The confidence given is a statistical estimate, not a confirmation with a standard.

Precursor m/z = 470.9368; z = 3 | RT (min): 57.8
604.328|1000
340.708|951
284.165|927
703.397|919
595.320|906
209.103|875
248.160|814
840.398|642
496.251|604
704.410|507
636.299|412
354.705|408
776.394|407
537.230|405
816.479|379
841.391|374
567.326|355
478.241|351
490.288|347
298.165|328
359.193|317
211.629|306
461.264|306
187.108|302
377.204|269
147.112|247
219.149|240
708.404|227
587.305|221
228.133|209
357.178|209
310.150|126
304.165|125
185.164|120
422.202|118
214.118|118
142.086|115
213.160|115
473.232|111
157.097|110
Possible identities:
- HATK[Carboxymethyl]VIVNLETK (0.75)
Measured neutral mass: 1409.789 Da
Ion assignments: 147.11 y1, 185.16 int(VI-CO), 209.10 b2, 213.16 int(VI), 214.12 int(VN), 228.13 int(NL), 248.16 y2, 298.17 b5++, 310.15 b3, 354.71 b6++, 357.18 int(NLE), 359.19 y3-H2O, 377.20 y3, 461.26 b8++, 478.24 b4-H2O, 490.29 y4, 496.25 b4, 567.33 a5, 587.31 y5-NH3, 595.32 b5, 604.33 y5, 703.40 y6, 708.40 b6, 816.48 y7

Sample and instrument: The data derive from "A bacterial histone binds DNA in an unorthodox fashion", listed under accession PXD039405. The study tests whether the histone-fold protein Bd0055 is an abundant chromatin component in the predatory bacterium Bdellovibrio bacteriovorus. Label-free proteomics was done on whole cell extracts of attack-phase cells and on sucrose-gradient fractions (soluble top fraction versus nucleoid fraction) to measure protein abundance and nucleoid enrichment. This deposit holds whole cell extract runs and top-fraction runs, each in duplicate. The proteins were cleaved with trypsin. Peptides were fragmented with HCD.